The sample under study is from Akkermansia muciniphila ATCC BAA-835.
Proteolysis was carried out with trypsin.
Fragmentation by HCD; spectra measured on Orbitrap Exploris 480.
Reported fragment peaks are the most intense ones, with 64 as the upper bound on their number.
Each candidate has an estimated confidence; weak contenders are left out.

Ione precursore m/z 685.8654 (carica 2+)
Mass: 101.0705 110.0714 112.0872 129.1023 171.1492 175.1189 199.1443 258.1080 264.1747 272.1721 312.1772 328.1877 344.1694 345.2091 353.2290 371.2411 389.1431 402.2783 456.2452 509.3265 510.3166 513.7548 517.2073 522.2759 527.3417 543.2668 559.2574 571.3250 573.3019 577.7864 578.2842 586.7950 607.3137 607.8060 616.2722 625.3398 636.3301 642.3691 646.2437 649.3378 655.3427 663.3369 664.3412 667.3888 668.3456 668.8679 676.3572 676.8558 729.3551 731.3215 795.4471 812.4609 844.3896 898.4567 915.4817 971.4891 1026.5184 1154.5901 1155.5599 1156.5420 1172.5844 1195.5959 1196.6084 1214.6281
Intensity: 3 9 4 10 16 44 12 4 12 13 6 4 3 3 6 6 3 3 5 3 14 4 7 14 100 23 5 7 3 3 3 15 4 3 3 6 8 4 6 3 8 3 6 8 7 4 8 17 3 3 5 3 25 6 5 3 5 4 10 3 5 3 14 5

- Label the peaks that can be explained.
  101.07 Q immonium | 112.09 R-NH3 immonium | 171.15 a2 | 175.12 y1 | 199.14 b2 | 258.11 internal EQ | 328.19 b3 | 353.23 internal PVR | 456.25 b4 | 510.32 y4-NH3 | 522.28 y9^2 | 527.34 y4 | 559.26 b5 | 577.79 y10-H2O^2 | 578.28 y10-NH3^2 | 586.80 y10^2 | 616.27 b6 | 625.34 y5-NH3 | 636.33 y11^2 | 642.37 y5 | 676.86 prec-H2O^2 | 729.36 b7 | 795.45 y7-NH3 | 844.39 b8 | 898.46 y8-NH3 | 915.48 y8 | 1026.52 y9-NH3 | 1155.56 y10-NH3 | 1172.58 y10 | 1196.61 b11

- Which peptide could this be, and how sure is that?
  1) VVEQCGLDPVRR, 99%

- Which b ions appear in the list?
  b2, b3, b4, b5, b6, b7, b8 and b11.